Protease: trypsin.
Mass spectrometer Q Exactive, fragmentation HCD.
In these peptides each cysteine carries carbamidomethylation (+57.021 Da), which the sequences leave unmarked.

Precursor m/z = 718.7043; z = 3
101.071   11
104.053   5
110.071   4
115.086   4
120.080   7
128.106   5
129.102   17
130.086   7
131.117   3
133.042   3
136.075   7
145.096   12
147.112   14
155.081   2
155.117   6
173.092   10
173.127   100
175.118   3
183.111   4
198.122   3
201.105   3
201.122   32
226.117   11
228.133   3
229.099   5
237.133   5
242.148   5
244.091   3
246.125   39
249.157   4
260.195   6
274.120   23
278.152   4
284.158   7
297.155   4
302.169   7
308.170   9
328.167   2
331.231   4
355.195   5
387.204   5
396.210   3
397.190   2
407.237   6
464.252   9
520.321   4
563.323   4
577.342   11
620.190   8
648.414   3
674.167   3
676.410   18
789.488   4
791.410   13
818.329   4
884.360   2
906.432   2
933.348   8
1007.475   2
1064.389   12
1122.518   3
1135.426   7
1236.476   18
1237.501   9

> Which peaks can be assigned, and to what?
147.112 y1; 278.152 y2; 464.252 y4; 563.323 y5; 791.410 y7; 396.210 y7++; 906.432 y8; 1122.518 y10; 237.133 b2; 308.170 b3; 407.237 b4; 520.321 b5; 577.342 b6; 676.410 b7; 789.488 b8; 129.102 y1-H2O; 130.086 y1-NH3; 387.204 y7-H2O++; 648.414 a7; 328.167 int(PMV); 101.071 immonium Q; 104.053 immonium M; 110.071 immonium H

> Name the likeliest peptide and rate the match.
VHAVIGVLQDDTDPMVSVMK, probability 99%